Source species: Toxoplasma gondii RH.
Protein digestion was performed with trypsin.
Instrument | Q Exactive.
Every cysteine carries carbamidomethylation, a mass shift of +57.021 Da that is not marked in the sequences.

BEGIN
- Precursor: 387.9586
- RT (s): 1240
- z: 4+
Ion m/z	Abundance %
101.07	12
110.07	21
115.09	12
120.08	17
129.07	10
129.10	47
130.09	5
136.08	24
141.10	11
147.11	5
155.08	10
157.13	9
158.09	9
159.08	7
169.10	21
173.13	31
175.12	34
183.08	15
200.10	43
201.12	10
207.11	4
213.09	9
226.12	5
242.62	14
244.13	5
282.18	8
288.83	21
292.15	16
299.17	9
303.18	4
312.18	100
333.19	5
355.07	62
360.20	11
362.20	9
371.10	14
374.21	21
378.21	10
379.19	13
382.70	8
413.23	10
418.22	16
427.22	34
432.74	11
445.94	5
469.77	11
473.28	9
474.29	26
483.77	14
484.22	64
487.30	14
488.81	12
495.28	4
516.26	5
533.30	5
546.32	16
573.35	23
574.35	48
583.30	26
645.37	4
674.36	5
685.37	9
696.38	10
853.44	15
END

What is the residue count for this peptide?
A total of 14 residues.

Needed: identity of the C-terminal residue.
Arginine [R].

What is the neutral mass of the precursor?
1547.805 Da, calculated as (m/z − 1.00728) × 4.

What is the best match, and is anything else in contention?
DKKPDTPALVGDHR, probability 0.98

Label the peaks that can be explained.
{"y2": 312.18, "y4": 484.22, "b8^2": 427.22, "y1": 175.12, "y5": 583.30, "y8^3": 288.83, "imm. H": 110.07, "y5^2": 292.15, "b8-18^2": 418.22, "b8": 853.44, "b9^2": 483.77, "y4^2": 242.62, "y8^2": 432.74, "y6": 696.38, "y1-17": 158.09, "b7-18^2": 382.70, "internal PAL": 282.18, "b10^2": 533.30, "b2-18": 226.12, "b2": 244.13}

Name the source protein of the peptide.
Heat shock protein 90, putative (BN1205_014980, A0A0F7UMP6), residues 659 to 672.